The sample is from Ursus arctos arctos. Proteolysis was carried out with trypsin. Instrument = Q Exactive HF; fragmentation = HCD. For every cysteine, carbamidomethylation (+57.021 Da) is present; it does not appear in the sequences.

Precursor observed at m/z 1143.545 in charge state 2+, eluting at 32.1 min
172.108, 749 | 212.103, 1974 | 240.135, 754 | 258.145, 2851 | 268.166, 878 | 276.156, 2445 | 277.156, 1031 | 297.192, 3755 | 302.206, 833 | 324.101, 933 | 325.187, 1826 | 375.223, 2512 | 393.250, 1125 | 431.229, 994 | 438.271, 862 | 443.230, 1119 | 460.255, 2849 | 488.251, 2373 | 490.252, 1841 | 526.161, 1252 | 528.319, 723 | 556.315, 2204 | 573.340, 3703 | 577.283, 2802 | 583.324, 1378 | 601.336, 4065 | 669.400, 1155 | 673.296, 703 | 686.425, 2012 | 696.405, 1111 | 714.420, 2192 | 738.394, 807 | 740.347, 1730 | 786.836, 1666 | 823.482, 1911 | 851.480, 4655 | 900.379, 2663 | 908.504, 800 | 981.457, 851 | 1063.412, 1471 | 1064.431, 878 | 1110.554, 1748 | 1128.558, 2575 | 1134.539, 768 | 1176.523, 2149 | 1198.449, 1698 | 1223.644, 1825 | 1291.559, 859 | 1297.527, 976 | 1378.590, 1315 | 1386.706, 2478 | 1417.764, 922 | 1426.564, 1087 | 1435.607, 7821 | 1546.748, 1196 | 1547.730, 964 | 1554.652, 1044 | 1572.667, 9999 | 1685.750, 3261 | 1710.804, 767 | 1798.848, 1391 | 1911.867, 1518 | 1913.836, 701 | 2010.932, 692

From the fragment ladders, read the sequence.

The 2+ precursor at m/z 1143.545 corresponds to a neutral mass of 2285.075 Da.

y series, read from the C-terminus, beginning at water plus a proton (19.018):
y2 276.156: +257.138 = a gap that may be E + K, or R + T (this step gives no order)
y3 375.223: +99.067 = V
y4 490.252: +115.029 = D
y5 577.283: +87.031 = S
y6 740.347: +163.064 = Y
y7 900.379: +160.032 = C(+57.02)
y9 1176.523: +276.144 = a gap that may be L/I + Y (this step gives no order)
y10 1291.559: +115.036 = D
y11 1378.590: +87.031 = S
y12 1435.607: +57.017 = G
y13 1572.667: +137.060 = H
y14 1685.750: +113.083 = L/I
y15 1798.848: +113.098 = L/I
Gap between the last y ion and the whole peptide (MH+): 487.23 = a gap of unknown composition

b-ion ladder, read starting at the N-terminus, from a single proton (1.007):
b 212.103: +211.096 = a gap that may be N + P (this step gives no order)
b 325.187: +113.084 = L/I
b 488.251: +163.064 = Y
b 601.336: +113.085 = L/I
b 714.420: +113.084 = L/I
b 851.480: +137.060 = H
b 908.504: +57.024 = G
b 1110.554: +202.050 = a gap that may be D + S (this step gives no order)
b 1223.644: +113.090 = L/I
b 1386.706: +163.062 = Y
b 1546.748: +160.042 = C(+57.02)
b 1911.867: +365.119 = a gap of unknown composition
b 2010.932: +99.065 = V
Last b -> MH+ - H2O (whole peptide): 257.14 = a gap that may be E + K, or R + T (this step gives no order)

So far the sequence reads {211.096}LYLLHGSDLYCYSDV{257.138}, with masses in place of the unread parts. Any L could be I.

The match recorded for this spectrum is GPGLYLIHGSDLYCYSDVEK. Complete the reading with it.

GPG accounts for the 211.096 gap (calc. 211.096).
EK accounts for the 257.138 gap (calc. 257.138).
The whole peptide comes to 2285.067 Da, against 2285.075 measured.

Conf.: 0.99
Assigned peaks: 276.156 y(2), 375.223 y(3), 490.252 y(4), 577.283 y(5), 740.347 y(6), 900.379 y(7), 1176.523 y(9), 1291.559 y(10), 1378.590 y(11), 1435.607 y(12), 1572.667 y(13), 786.836 y(13)^2, 1685.750 y(14), 1798.848 y(15), 981.457 y(16)^2, 212.103 b(3), 325.187 b(4), 488.251 b(5), 601.336 b(6), 714.420 b(7), 851.480 b(8), 908.504 b(9), 1110.554 b(11), 1223.644 b(12), 1386.706 b(13), 1546.748 b(14), 1911.867 b(17), 2010.932 b(18), 258.145 y(2)-H2O, 1554.652 y(13)-H2O, 583.324 b(6)-H2O, 696.405 b(7)-H2O, 297.192 a(4), 460.255 a(5), 573.340 a(6), 686.425 a(7), 823.482 a(8), 1134.539 p-H2O^2, 268.166 PGL internal, 277.156 LY internal, 324.101 YC internal, 431.229 PGLY internal, 526.161 CYSD internal